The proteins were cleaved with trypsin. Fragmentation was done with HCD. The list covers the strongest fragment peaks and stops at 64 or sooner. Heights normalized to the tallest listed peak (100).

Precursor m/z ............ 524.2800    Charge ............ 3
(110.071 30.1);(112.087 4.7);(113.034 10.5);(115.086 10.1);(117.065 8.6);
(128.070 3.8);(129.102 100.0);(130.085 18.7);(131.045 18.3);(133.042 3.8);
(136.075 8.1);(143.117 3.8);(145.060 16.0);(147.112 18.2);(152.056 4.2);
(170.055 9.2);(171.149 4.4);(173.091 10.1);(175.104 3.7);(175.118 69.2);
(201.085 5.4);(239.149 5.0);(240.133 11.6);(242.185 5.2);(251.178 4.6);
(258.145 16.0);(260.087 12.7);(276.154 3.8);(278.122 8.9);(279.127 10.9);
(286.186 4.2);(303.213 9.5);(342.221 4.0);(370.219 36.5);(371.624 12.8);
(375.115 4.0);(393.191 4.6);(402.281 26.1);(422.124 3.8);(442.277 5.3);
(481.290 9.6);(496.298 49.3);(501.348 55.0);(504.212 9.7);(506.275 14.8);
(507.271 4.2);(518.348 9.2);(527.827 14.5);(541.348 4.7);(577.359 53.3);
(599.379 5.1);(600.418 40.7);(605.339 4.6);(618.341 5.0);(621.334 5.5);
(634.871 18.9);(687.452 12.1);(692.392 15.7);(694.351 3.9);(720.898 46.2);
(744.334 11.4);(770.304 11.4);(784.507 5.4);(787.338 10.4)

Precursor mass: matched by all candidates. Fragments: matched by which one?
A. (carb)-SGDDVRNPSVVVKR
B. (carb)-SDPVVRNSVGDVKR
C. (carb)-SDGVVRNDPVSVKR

Choice A ((carb)-SGDDVRNPSVVVKR).

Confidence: confident
Fragment ions: 112.087 = imm(R-NH3); 131.045 = b1; 170.055 = b2-H2O; 175.118 = y1; 251.178 = y4^2+; 286.186 = y2-NH3; 303.213 = y2; 370.219 = VRN internal; 402.281 = y3; 501.348 = y4; 527.827 = y9^2+; 577.359 = y10^2+; 600.418 = y5; 634.871 = y11^2+; 687.452 = y6; 692.392 = y12^2+; 720.898 = y13^2+; 770.304 = b7-NH3; 784.507 = y7; 787.338 = b7